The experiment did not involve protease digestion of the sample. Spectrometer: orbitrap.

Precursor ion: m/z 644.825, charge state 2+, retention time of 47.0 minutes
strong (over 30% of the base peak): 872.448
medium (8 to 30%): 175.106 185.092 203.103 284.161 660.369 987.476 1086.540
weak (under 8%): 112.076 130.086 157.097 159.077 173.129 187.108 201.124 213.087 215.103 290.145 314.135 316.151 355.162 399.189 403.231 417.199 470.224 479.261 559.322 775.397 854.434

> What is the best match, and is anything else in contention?
* TTVDPDTGVIDR | 99%

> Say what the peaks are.
290.15,y2
403.23,y3
559.32,y5
660.37,y6
775.40,y7
872.45,y8
987.48,y9
1086.54,y10
203.10,b2
417.20,b4
854.43,y8-H2O
185.09,b2-H2O
284.16,b3-H2O
399.19,b4-H2O
175.11,a2
157.10,GV internal
159.08,TG internal
173.13,TV-CO internal
187.11,VD-CO internal
201.12,TV internal
213.09,DP internal
215.10,VD internal
314.14,PDT internal
316.15,TVD internal
470.22,PDTGV internal

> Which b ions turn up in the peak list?
b2 and b4.